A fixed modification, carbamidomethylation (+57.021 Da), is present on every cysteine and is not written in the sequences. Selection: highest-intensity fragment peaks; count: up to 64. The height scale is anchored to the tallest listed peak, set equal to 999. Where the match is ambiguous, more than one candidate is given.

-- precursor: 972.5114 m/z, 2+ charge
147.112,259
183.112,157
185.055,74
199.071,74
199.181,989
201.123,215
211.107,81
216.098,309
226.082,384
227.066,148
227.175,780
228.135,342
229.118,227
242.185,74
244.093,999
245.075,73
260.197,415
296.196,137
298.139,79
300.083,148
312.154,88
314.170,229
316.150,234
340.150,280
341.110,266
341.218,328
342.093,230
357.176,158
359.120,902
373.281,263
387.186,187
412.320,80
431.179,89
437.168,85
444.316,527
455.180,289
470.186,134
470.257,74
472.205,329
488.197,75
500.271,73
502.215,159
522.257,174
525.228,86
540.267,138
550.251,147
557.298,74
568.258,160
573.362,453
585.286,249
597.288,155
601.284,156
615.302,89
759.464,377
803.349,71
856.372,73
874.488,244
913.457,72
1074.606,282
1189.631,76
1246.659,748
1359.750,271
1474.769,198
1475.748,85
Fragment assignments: 147.112 = y(1), 260.197 = y(2), 373.281 = y(3), 444.316 = y(4), 573.362 = y(5), 759.464 = y(7), 874.488 = y(8), 1074.606 = y(10), 1189.631 = y(11), 1246.659 = y(12), 1359.750 = y(13), 1474.769 = y(14), 227.175 = b(2), 341.218 = b(3), 470.257 = b(4), 585.286 = b(5), 242.185 = y(2)-H2O, 568.258 = b(5)-NH3, 199.181 = a(2), 183.112 = internal SL-H2O, 201.123 = internal SL, 216.098 = internal NE-CO, 226.082 = internal NE-H2O, 227.066 = internal ED-H2O, 228.135 = internal LN, 229.118 = internal DL, 244.093 = internal NE, 245.075 = internal ED, 298.139 = internal DSL-H2O, 314.170 = internal EAL, 316.150 = internal DSL, 341.110 = internal NED-H2O, 357.176 = internal LNE, 359.120 = internal NED, 387.186 = internal SVEA, 431.179 = internal DSLD, 472.205 = internal LNED
Hits:
  LLNEDLGDSLDSVEALLK	secure, 99%
Formula: C84H142N20O32 | Theoretical neutral mass: 1943.0099 Da | Precursor error: -0.9 ppm | Explained intensity: 78% | Bonds covered: 14 of 17 | Neutral mass: 1943.008 Da | Residues whose order the peaks leave open: S9-L10, S12-V13

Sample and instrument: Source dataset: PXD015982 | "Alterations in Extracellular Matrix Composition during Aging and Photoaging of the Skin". Sample: Homo sapiens. The digest was prepared with trypsin. MS used: LTQ Orbitrap Velos.